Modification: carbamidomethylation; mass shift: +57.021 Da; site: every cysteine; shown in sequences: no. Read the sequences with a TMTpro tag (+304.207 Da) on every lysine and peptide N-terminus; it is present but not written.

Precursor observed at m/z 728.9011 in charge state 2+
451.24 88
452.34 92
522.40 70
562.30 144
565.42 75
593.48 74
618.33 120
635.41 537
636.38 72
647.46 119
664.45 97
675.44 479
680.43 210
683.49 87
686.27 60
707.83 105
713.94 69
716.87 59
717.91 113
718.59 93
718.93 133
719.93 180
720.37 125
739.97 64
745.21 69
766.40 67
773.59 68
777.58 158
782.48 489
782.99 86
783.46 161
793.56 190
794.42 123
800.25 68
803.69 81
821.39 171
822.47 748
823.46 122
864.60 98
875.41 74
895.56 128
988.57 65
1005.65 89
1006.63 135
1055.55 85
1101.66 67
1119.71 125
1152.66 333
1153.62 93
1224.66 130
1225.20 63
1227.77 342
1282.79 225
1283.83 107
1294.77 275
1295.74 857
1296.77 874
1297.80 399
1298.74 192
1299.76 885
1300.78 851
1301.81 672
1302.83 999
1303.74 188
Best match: PCIFPSIYR (confidence 99%)
Modified residues: only the fixed ones; Formula: C62[13C]7H106N14[15N]2O16S; Precursor error: +0.5 ppm; Explained intensity: 28%; Cleavages seen: 7 of 8; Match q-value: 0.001; Precursor neutral mass: 1455.788 Da; Residues whose order the peaks leave open: P5-S6
What each peak is: y3 (451.24), b2 (562.30), y5-17 (618.33), y5 (635.41), y5 M+1 (636.38), a3 (647.46), b3 (675.44), precursor-18^2+ (719.93), y6 (782.48), b4 (822.47), b4 M+1 (823.46), y7 (895.56), b6-18 (988.57), b6 (1006.63), y8 (1055.55), b7-18 (1101.66), b7 (1119.71), b8 (1282.79), b8 M+1 (1283.83)

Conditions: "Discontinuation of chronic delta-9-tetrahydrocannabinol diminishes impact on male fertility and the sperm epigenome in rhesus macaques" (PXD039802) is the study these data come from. This one is from Macaca mulatta. The sample: run type: fraction series; material: seminal fluid; mixed conditions: pre-THC, moderate THC, heavy THC and post-discontinuation samples plus pooled reference. The proteins had been digested by trypsin. The data come from Orbitrap Fusion. Fragments were measured at unit resolution, so match them within 0.5 m/z.